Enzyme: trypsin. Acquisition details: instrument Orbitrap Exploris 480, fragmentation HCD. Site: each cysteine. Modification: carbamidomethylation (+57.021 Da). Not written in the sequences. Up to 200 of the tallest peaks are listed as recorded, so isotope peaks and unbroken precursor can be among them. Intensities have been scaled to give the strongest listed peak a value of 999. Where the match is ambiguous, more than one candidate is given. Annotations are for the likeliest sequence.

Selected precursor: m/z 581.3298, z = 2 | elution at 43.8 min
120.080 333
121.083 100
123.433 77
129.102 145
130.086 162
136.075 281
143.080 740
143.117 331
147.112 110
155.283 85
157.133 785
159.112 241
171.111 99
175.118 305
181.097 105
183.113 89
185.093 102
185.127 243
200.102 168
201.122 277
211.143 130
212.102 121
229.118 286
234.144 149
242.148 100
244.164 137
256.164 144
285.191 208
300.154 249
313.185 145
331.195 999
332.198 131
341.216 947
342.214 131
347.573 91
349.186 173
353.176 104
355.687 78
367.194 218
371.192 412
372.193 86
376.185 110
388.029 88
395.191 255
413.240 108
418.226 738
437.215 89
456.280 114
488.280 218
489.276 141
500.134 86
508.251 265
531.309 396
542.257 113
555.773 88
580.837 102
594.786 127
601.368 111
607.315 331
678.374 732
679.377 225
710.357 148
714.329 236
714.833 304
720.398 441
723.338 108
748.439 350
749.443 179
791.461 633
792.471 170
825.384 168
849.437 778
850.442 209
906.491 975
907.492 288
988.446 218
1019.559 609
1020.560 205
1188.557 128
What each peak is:
m/z 147.11: y1
m/z 234.14: y2
m/z 331.20: y3
m/z 418.23: y4
m/z 531.31: y5
m/z 678.37: y6
m/z 791.46: y7
m/z 906.49: y8
m/z 1019.56: y9
m/z 143.08: b2
m/z 256.16: b3
m/z 371.19: b4
m/z 129.10: y1-H2O
m/z 130.09: y1-NH3
m/z 313.19: y3-H2O
m/z 353.18: b4-H2O
m/z 300.15: int ALD
m/z 376.19: int DLF
m/z 120.08: Imm-F
m/z 332.20: y3 iso1
m/z 372.19: b4 iso1
m/z 679.38: y6 iso1
m/z 792.47: y7 iso1
m/z 907.49: y8 iso1
m/z 1020.56: y9 iso1
Best hit: AALDLFLSPSK 99%
Molecular formula: C54H88N12O16
Monoisotopic mass: 1160.6441 Da
Mass error: +0.8 ppm
Intensity explained: 44%
Bonds covered: 9 of 10
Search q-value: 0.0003
Neutral mass: 1160.645 Da
Order not fixed by the main ion series: none